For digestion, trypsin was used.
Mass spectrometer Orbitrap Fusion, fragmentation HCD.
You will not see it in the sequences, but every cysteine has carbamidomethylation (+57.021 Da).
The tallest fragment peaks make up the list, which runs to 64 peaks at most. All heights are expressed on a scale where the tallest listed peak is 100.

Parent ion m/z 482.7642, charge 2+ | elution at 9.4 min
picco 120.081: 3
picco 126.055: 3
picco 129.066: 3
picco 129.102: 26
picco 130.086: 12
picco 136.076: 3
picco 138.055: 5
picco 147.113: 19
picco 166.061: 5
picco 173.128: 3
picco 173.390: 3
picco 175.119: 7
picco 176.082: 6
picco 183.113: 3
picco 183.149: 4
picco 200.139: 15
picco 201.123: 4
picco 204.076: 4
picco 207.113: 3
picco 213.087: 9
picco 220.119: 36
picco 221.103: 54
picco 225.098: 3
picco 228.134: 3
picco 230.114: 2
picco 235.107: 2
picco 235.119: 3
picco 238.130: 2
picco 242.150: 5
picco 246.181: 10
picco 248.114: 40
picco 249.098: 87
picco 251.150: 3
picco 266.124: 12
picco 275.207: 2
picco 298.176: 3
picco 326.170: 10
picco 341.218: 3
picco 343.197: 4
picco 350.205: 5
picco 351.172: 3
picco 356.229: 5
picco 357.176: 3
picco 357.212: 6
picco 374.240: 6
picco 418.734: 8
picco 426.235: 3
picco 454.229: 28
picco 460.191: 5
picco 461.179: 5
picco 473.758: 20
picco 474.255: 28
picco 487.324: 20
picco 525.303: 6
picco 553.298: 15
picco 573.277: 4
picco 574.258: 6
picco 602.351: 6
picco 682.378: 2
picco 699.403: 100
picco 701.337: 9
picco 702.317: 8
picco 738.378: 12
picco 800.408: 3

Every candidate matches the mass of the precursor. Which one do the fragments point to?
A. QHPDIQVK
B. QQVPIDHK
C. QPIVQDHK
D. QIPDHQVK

A. b and y ions matched to peaks: 9 for A, 2 for B, 2 for C and 6 for D.

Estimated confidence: high, 99%
Identified fragments:
- y6, 699.403
- b2-NH3, 249.098
- b2-H2O, 248.114
- prec-NH3^2, 474.255
- internal-PDIQ, 454.229
- y1-H2O, 129.102
- y4, 487.324
- prec-H2O^2, 473.758
- y1, 147.113
- internal-QV-CO, 200.139
- internal-PDIQV, 553.298
- y1-NH3, 130.086
- b2, 266.124
- internal-PDI, 326.170
- y2, 246.181
- internal-PD, 213.087
- b6-H2O, 701.337
- y7^2, 418.734
- b6-NH3, 702.317
- y3, 374.240
- y3-NH3, 357.212
- y5, 602.351
- b5-NH3, 574.258
- b4-H2O, 460.191
- internal-IQ, 242.150
- b4-NH3, 461.179
- y6^2, 350.205
- y3-H2O, 356.229
- b5-H2O, 573.277
- internal-QV, 228.134
- b7-H2O, 800.408
- internal-DIQ, 357.176
- internal-HP, 235.119
- b6-H2O^2, 351.172
- internal-IQV, 341.218
- a2, 238.130
- y6-NH3, 682.378